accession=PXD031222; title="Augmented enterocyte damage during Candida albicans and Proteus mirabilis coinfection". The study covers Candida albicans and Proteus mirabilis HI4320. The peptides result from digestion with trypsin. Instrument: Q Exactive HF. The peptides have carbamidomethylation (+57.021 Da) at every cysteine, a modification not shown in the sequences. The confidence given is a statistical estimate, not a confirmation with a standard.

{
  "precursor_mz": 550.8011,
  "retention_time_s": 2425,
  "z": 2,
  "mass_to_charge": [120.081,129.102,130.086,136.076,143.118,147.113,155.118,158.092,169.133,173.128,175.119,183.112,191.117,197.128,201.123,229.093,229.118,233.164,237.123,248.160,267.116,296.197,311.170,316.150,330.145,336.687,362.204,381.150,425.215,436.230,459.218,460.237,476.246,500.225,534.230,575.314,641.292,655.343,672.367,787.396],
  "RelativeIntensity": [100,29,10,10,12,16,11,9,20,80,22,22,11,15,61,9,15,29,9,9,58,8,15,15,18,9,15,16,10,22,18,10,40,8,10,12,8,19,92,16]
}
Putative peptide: LSLDPVNNTK
Match confidence: confident
Modified residues: none
Bond coverage: 8 of 9
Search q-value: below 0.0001
Fragment ions:
147.113 → y1
248.160 → y2
362.204 → y3
476.246 → y4
575.314 → y5
672.367 → y6
336.687 → y6++
787.396 → y7
201.123 → b2
129.102 → y1-H2O
130.086 → y1-NH3
459.218 → y4-NH3
655.343 → y6-NH3
183.112 → b2-H2O
296.197 → b3-H2O
173.128 → a2
169.133 → internal-PV-CO
197.128 → internal-PV
229.093 → internal-NN
229.118 → internal-LD
311.170 → internal-PVN
316.150 → internal-SLD
425.215 → internal-PVNN